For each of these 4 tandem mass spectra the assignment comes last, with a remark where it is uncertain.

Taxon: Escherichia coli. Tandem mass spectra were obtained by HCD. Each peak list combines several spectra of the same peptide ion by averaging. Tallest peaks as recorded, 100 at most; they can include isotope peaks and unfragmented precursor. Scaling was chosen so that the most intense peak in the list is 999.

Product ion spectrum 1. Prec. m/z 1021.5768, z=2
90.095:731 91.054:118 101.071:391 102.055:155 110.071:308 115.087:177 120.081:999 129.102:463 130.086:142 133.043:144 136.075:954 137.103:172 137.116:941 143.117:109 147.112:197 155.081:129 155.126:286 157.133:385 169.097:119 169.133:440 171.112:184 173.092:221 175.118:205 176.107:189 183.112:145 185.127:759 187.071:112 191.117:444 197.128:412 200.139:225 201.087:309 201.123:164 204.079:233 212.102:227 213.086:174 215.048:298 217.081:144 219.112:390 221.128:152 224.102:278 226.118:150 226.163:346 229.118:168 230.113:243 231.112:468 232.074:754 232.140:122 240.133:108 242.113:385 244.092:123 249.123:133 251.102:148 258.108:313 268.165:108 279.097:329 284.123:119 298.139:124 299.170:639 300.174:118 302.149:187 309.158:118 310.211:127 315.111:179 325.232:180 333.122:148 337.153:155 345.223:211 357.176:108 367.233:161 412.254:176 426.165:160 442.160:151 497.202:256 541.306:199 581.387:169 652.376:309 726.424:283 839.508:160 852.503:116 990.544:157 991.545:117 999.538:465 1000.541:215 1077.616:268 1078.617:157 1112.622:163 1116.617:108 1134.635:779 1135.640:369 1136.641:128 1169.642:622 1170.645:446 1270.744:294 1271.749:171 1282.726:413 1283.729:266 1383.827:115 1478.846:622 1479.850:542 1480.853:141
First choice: ALNLQDK[Label:13C(6)15N(2)]QAIVAEVSEVAK[Label:13C(6)15N(2)] (prob. 90%)
Source protein: Large ribosomal subunit protein uL10 (rplJ, P0A7J3); Organism: Escherichia coli; Residues the ladder does not order: A1-L2, Q5-A9, I10-V14, S15-E16
Ions assigned:
101.071 imm. Q
102.055 imm. E
137.116 y1-H2O
155.126 y1
157.133 a2
185.127 b2
226.163 y2
299.170 b3
300.174 b3 13C
325.232 y3
412.254 b4
541.306 y5
990.544 b9
991.545 b9 13C

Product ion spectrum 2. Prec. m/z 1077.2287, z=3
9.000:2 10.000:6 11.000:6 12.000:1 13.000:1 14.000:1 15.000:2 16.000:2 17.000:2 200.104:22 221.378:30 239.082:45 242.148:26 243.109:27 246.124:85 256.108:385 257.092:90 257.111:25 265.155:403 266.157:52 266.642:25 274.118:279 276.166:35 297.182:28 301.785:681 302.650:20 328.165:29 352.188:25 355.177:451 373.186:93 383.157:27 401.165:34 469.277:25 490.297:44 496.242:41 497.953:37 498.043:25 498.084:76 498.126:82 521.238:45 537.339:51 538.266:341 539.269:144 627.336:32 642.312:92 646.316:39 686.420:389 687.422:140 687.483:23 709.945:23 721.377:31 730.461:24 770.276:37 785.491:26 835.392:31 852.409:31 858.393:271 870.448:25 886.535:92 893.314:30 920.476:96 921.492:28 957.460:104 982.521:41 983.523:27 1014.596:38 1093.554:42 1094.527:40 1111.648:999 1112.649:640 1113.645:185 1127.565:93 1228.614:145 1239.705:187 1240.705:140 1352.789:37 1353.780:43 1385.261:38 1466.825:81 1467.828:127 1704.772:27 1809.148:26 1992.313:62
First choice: TLGLT[Phospho]GEEKIDIGDLQNLQPGATVPVTLTR (prob. 45%); alternatively T[Phospho]LGLTGEEKIDIGDLQNLQPGATVPVTLTR (prob. 45%)
Localization is not certain.
Source protein: Aconitate hydratase A (acnA, P25516); Organism: Escherichia coli
Ions assigned, taking the likeliest candidate:
276.166 y2
401.165 int. DIGD
469.277 int. LQNL
490.297 y4
686.420 y6
687.422 y6 13C
785.491 y7
886.535 y8
1014.596 y10
1111.648 y11
1112.649 y11 13C
1113.645 y11 13C2
1239.705 y12
1240.705 y12 13C
1352.789 y13
1353.780 y13 13C
1466.825 y14
1467.828 y14 13C

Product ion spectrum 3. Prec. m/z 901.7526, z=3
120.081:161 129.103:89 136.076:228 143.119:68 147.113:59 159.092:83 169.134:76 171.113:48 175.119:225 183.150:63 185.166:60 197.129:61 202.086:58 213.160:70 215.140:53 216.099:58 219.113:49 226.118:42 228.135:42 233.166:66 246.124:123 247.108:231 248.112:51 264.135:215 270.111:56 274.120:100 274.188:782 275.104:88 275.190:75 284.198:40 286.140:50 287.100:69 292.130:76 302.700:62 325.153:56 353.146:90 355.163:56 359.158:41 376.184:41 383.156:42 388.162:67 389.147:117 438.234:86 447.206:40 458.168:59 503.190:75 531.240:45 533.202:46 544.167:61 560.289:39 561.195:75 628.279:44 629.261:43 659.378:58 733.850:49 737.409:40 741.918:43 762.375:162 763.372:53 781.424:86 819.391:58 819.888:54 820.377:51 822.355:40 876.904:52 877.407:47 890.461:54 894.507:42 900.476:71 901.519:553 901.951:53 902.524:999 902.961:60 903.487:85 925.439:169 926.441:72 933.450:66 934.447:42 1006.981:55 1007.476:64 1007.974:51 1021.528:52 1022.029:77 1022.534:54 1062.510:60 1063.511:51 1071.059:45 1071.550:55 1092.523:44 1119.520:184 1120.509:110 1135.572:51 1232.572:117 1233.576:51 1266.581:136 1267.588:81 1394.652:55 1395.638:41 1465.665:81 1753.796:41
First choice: QYNN[Deamidated]GIFIDTAAQFGHYSNTADVR (prob. 99%)
Residues the ladder does not order: Q1-Y2, N3-I6, T10-A12, S18-D22
Ions assigned:
120.081 imm. F
136.076 imm. Y
143.119 int. GI-CO
171.113 int. GI
175.119 y1
202.086 int. SN
216.099 int. NT
264.135 a2
274.120 b2-H2O
274.188 y2
275.104 b2-NH3
275.190 y2 13C
286.140 int. N[Deamidated]GI
287.100 int. NN[Deamidated]G
292.130 b2
359.158 int. DTAA
376.184 int. FID
388.162 b3-H2O
389.147 b3-NH3
503.190 b4-H2O
561.195 b5-NH3
762.375 y7
763.372 y7 13C
819.391 y15^2
819.888 y15^2 13C
820.377 y15^2 13C2
876.904 y16^2
877.407 y16^2 13C
925.439 y8
926.441 y8 13C
933.450 y17^2
1006.981 y18^2
1007.476 y18^2 13C
1007.974 y18^2 13C2
1062.510 y9
1063.511 y9 13C
1119.520 y10
1120.509 y10 13C
1266.581 y11
1267.588 y11 13C
1394.652 y12
1395.638 y12 13C

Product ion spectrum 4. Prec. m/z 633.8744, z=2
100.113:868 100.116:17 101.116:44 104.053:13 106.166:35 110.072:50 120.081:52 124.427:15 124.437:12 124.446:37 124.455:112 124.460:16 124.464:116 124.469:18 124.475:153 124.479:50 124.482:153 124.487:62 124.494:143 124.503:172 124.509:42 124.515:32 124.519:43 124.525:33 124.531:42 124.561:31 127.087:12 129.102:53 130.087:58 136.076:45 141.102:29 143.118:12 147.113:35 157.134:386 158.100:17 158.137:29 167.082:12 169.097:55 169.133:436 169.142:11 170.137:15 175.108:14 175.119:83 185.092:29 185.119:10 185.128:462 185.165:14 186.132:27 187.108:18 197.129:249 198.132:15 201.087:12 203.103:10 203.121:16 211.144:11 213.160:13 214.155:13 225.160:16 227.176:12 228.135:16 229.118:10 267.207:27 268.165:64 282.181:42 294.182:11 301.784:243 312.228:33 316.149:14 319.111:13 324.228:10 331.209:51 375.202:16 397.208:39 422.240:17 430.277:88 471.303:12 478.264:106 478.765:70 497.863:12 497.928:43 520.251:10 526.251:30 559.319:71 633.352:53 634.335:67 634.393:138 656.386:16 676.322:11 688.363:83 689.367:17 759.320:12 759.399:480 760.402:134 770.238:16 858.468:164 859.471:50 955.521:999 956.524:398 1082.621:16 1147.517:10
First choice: AII[Methyl]PVAEEVGVR (prob. 99%)
Source protein: Mannonate dehydratase (uxuA, P24215); Organism: Escherichia coli; Residues the ladder does not order: A1-I2, G10-V11
Ions assigned:
157.134 a2
158.137 a2 13C
169.133 int. PV-CO
170.137 int. PV-CO 13C
175.119 y1
185.128 b2
186.132 b2 13C
197.129 int. PV
198.132 int. PV 13C
201.087 int. AE
225.160 int. I[Methyl]P
229.118 int. EV
268.165 int. PVA
312.228 b3
324.228 int. I[Methyl]PV
331.209 y3
397.208 int. PVAE
430.277 y4
478.264 y9^2
478.765 y9^2 13C
526.251 int. PVAEE
559.319 y5
688.363 y6
689.367 y6 13C
759.399 y7
760.402 y7 13C
858.468 y8
859.471 y8 13C
955.521 y9
956.524 y9 13C
1082.621 y10